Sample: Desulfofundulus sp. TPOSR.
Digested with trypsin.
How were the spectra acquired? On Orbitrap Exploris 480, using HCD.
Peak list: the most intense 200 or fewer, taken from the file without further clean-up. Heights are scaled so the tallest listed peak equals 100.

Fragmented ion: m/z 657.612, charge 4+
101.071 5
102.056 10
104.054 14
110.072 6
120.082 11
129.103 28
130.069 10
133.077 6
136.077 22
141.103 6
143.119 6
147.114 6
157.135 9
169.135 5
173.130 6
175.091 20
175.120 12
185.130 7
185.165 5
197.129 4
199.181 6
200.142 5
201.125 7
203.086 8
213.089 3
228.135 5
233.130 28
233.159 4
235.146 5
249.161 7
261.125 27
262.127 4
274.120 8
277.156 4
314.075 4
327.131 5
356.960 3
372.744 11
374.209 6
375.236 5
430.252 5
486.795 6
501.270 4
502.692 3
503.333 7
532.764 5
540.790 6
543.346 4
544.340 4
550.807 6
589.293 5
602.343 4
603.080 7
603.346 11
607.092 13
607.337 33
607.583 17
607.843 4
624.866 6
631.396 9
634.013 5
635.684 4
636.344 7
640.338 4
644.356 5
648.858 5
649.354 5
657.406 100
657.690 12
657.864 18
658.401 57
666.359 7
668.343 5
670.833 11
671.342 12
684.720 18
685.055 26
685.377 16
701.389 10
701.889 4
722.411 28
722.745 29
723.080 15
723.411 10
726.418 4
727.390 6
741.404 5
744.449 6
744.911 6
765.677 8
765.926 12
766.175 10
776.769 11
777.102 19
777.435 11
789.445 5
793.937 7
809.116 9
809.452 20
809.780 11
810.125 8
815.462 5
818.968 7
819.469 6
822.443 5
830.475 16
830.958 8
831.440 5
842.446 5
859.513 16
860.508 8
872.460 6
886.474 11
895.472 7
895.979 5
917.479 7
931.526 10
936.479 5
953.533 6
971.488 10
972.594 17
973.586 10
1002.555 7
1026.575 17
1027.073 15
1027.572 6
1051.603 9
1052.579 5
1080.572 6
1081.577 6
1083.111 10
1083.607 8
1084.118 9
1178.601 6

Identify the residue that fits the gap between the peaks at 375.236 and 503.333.
Difference 128.097, in line with lysine (K) (residue mass 128.095).

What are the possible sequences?
MAPYIFTDRNGIYIIDLQKTVR, probability 99%

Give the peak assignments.
101.071 -> Imm-Q, 104.054 -> Imm-M, 120.082 -> Imm-F, 136.077 -> Imm-Y, 175.091 -> a_2, 175.120 -> y_1, 203.086 -> b_2, 372.744 -> y_6++, 374.209 -> internal-PYI, 375.236 -> y_3, 430.252 -> y_7++, 486.795 -> y_8++, 503.333 -> y_4, 543.346 -> y_9++, 607.092 -> y_20++++, 607.337 -> y_20++++ isotope, 607.583 -> y_20++++ 2nd isotope, 624.866 -> y_10++, 631.396 -> y_5, 635.684 -> y_16+++, 684.720 -> y_17+++, 685.055 -> y_17+++ isotope, 722.411 -> y_18+++, 722.745 -> y_18+++ isotope, 723.080 -> y_18+++ 2nd isotope, 723.411 -> y_18+++ 3rd isotope, 776.769 -> y_19+++, 777.102 -> y_19+++ isotope, 777.435 -> y_19+++ 2nd isotope, 809.116 -> y_20+++, 809.452 -> y_20+++ isotope, 809.780 -> y_20+++ 2nd isotope, 859.513 -> y_7, 972.594 -> y_8, 1026.575 -> y_17++, 1027.073 -> y_17++ isotope, 1027.572 -> y_17++ 2nd isotope, 1083.111 -> y_18++, 1083.607 -> y_18++ isotope, 1084.118 -> y_18++ 2nd isotope